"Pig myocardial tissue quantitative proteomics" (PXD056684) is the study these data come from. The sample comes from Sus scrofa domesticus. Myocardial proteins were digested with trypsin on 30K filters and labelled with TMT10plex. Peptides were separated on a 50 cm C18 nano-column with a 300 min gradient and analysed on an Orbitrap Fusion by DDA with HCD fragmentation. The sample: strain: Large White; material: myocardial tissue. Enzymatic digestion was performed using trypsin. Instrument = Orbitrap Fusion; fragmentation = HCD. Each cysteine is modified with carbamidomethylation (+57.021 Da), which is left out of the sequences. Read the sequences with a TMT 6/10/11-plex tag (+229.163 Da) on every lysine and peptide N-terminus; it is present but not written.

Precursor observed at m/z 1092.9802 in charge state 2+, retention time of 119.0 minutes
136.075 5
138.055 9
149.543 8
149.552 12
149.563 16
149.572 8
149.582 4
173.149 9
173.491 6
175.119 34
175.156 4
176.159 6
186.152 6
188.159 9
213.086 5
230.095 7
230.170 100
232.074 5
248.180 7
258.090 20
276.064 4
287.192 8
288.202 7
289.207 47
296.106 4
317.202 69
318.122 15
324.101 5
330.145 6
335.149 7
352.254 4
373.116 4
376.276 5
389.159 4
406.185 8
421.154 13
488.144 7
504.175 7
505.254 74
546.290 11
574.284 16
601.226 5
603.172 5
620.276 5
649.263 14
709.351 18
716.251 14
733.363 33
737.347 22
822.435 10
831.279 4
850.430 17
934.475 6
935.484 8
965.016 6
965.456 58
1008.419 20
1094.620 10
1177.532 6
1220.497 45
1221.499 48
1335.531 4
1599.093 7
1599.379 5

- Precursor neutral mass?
  Neutral mass: 2183.946 Da; formula: (m/z − 1.00728) × 2.

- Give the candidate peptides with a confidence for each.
  1) SPCYIDPDCDLDVACR (prob. 0.99)

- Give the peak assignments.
  230.170 -> cleaved tag; 505.254 -> y4; 317.202 -> b1; 965.456 -> b6; 1221.499 -> y10 iso1; 289.207 -> a1; 1220.497 -> y10; 175.119 -> y1; 733.363 -> y6; 737.347 -> b4; 258.090 -> internal-PC; 1008.419 -> y8; 709.351 -> a4; 850.430 -> b5; 574.284 -> b3; 318.122 -> y2-NH3; 716.251 -> internal-PDCDLD; 649.263 -> internal-PCYID; 421.154 -> internal-PCY; 546.290 -> a3; 822.435 -> a5; 406.185 -> y3; 488.144 -> internal-DPDC; 335.149 -> y2; 230.095 -> internal-PC-CO; 504.175 -> internal-DCDL; 1177.532 -> b8; 620.276 -> y5; 213.086 -> internal-DP; 324.101 -> internal-CY; 136.075 -> Imm-Y; 232.074 -> internal-AC; 601.226 -> internal-PDCDL; 296.106 -> internal-CY-CO; 389.159 -> y3-NH3; 276.064 -> internal-DC; 1335.531 -> y11; 373.116 -> internal-PDC

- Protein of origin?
  Aldehyde dehydrogenase family 3 member A2 (A0A8D1HL72), residues 289 to 304 (shared; other genes: 36).

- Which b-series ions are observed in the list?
  b1, b3, b4, b5, b6 and b8.